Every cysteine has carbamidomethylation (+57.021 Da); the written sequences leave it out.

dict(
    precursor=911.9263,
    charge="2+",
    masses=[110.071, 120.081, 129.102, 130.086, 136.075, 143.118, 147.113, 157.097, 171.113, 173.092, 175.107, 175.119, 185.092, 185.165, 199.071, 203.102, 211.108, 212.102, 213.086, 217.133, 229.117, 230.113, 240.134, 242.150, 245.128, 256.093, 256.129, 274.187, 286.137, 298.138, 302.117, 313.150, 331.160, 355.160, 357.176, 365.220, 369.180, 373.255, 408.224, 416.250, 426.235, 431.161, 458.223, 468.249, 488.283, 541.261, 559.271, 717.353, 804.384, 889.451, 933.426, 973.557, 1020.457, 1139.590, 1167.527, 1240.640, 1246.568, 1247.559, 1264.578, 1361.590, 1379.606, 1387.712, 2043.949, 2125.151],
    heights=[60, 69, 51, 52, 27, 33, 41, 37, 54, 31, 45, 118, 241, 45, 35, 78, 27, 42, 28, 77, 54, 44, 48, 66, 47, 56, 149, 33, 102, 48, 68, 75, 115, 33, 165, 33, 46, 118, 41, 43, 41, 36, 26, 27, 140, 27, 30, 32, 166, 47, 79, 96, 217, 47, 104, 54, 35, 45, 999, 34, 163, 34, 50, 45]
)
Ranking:
1) TTAGLDPFSESNDDVVR: 99%
Intensity explained: 76%
Cleavages seen: 13 of 16
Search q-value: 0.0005
Neutral mass: 1821.838 Da
Order not fixed by the main ion series: A3-G4, N12-D13
Peak labels: imm F = 120.081 | internal GL-CO = 143.118 | internal GL = 171.113 | internal TA = 173.092 | a2 = 175.107 | y1 = 175.119 | b2-H2O = 185.092 | b2 = 203.102 | internal TAG-H2O = 212.102 | internal DP = 213.086 | internal PF-CO = 217.133 | internal LD = 229.117 | internal TAG = 230.113 | internal AGL = 242.150 | internal PF = 245.128 | b3-H2O = 256.129 | y2 = 274.187 | internal GLD = 286.137 | b4-H2O = 313.150 | b4 = 331.160 | internal AGLD = 357.176 | y3 = 373.255 | b5-H2O = 426.235 | y4 = 488.283 | b6-H2O = 541.261 | b6 = 559.271 | y6 = 717.353 | y7 = 804.384 | y8 = 933.426 | y9 = 1020.457 | y10 = 1167.527 | y11-H2O = 1246.568 | y11-NH3 = 1247.559 | y11 = 1264.578 | y12-H2O = 1361.590 | y12 = 1379.606

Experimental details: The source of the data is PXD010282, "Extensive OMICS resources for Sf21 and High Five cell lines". The study covers Spodoptera frugiperda and Trichoplusia ni. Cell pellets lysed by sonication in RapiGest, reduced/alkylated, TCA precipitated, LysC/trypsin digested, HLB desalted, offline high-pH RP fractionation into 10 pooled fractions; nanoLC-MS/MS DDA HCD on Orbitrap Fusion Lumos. Sample details: strain: Sf21; material: cells; extract: tryptic peptides, high pH reversed-phase prefractionated; method: MaxQuant Andromeda peak list, HCD FTMS. Enzymatic digestion was performed using trypsin. The software merged each recognised isotope cluster into one peak at charge 1.